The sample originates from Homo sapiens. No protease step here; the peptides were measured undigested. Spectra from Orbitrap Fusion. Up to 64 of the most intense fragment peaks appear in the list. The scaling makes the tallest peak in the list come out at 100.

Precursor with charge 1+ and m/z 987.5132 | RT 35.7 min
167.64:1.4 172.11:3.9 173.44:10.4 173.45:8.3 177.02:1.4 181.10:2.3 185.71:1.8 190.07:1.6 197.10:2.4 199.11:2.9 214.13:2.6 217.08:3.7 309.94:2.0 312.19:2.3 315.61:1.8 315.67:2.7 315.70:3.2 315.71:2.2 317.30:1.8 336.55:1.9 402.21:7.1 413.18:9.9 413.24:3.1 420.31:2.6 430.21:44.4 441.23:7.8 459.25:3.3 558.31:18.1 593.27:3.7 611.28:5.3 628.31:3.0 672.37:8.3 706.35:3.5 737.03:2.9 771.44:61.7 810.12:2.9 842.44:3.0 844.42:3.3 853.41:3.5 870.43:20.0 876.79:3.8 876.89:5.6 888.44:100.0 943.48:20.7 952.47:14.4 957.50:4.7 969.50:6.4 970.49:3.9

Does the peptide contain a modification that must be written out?
Nope.

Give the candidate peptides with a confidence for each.
SEGRPTIEV (prob. 98%)

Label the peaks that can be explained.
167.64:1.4 [?] 172.11:3.9 [?] 173.44:10.4 [?] 173.45:8.3 [?] 177.02:1.4 [?] 181.10:2.3 [internal-PT-H2O] 185.71:1.8 [?] 190.07:1.6 [?] 197.10:2.4 [?] 199.11:2.9 [internal-PT] 214.13:2.6 [internal-GR] 217.08:3.7 [b2] 309.94:2.0 [?] 312.19:2.3 [internal-PTI] 315.61:1.8 [?] 315.67:2.7 [?] 315.70:3.2 [?] 315.71:2.2 [?] 317.30:1.8 [?] 336.55:1.9 [?] 402.21:7.1 [a4] 413.18:9.9 [b4-NH3] 413.24:3.1 [?] 420.31:2.6 [?] 430.21:44.4 [b4] 441.23:7.8 [internal-PTIE] 459.25:3.3 [?] 558.31:18.1 [y5] 593.27:3.7 [?] 611.28:5.3 [b6-NH3] 628.31:3.0 [b6] 672.37:8.3 [?] 706.35:3.5 [?] 737.03:2.9 [?] 771.44:61.7 [y7] 810.12:2.9 [?] 842.44:3.0 [a8] 844.42:3.3 [?] 853.41:3.5 [b8-NH3] 870.43:20.0 [b8] 876.79:3.8 [?] 876.89:5.6 [?] 888.44:100.0 [?] 943.48:20.7 [?] 952.47:14.4 [?] 957.50:4.7 [?] 969.50:6.4 [parent-H2O] 970.49:3.9 [parent-NH3]

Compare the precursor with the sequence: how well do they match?
The calculated value is m/z 987.5106, and the resulting error is +2.7 ppm.

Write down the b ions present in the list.
b2, b4, b6 and b8.